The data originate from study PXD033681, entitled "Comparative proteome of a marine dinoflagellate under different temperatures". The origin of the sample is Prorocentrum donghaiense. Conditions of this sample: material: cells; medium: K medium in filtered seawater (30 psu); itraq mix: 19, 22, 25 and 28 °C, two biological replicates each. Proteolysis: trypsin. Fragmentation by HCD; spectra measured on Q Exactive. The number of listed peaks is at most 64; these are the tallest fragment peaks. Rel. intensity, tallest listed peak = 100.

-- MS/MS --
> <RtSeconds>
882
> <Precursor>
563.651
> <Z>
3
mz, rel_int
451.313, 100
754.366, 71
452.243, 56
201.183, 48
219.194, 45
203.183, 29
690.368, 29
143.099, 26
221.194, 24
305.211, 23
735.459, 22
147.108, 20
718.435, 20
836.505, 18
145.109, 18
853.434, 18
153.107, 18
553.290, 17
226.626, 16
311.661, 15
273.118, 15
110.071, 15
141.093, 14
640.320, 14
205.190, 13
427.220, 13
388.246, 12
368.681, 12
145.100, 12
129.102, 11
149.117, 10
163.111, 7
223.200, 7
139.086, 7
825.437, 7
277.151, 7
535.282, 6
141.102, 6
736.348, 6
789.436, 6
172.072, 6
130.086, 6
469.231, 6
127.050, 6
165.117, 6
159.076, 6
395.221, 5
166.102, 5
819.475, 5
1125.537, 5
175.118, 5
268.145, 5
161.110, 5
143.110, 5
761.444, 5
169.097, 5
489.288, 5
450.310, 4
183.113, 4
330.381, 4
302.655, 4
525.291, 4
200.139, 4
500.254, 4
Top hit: [+304.2054]-M[+15.9949]TSNVTGNLK[+304.2054]
Confidence: 99%
Mods: an iTRAQ 8-plex tag on the N-terminus, oxidation on M1 and an iTRAQ 8-plex tag on K10
Elemental formula: C57[13C]14H125N19[15N]2O23S
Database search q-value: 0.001
Order not shown by the fragments: G7-N8
Matched peaks:
int(TGN) 273.12
tag ion 305.21
y1 451.31
b1 452.24
b2-CH4SO 489.29
a2 525.29
b2-H2O 535.28
b2 553.29
b3 640.32
b4-CH4SO 690.37
y4-NH3 718.44
y4 735.46
b4-H2O 736.35
b4 754.37
b5-CH4SO 789.44
y5-NH3 819.48
a5 825.44
y5 836.51
b5 853.43
b8 1125.54